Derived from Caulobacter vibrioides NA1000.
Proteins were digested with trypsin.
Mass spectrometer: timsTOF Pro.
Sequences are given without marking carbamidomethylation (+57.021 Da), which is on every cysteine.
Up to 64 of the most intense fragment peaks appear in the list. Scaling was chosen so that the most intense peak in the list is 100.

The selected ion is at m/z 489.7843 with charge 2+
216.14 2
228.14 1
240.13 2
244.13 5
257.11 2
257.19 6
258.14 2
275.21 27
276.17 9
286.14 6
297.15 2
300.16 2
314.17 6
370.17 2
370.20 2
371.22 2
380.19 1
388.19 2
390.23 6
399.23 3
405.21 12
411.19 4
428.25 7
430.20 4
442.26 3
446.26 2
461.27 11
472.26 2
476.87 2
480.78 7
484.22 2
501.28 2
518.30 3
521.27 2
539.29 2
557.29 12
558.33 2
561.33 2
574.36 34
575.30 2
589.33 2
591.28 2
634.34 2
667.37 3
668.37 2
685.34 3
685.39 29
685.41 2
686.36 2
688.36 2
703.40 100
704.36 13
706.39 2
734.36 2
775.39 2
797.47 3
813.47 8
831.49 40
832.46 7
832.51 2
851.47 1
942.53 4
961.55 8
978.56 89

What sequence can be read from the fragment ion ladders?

The precursor at m/z 489.7843 with charge 2+ has a neutral mass of 977.554 Da.

In the y series, reading runs from the C-terminus and begins at water plus a proton (19.018):
y2 275.21: +256.19 = a mass that would fit K + K
y3 390.23: +115.02 = D
y4 461.27: +71.04 = A
y5 574.36: +113.09 = L/I
y6 703.40: +129.04 = E
y7 831.49: +128.09 = K
Last y ion to MH+: 147.07 = F

The b-ion series, read from the N-terminus, with a start of 1.007 (one proton):
b2 276.17: +275.16 = possibly F + K
b3 405.21: +129.04 = E
b4 518.30: +113.09 = L/I
b5 589.33: +71.03 = A
b6 704.36: +115.03 = D
b7 832.46: +128.10 = K
Gap from the last b ion to MH+ - H2O: 128.09 = K

The sequence assigned to this spectrum is FKELADKK, and its computed mass is 977.555 Da. The ladders do not distinguish L from I.

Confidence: 99%
Annotated peaks:
275.21 → y(2)
276.17 → b(2)
300.16 → internal LAD
314.17 → internal ELA
388.19 → b(3)-NH3
390.23 → y(3)
405.21 → b(3)
428.25 → internal LADK
442.26 → internal KELA
461.27 → y(4)
480.78 → precursor-H2O^2
518.30 → b(4)
574.36 → y(5)
589.33 → b(5)
685.39 → y(6)-H2O
686.36 → b(6)-H2O
703.40 → y(6)
704.36 → b(6)
831.49 → y(7)
832.46 → b(7)
978.56 → precursor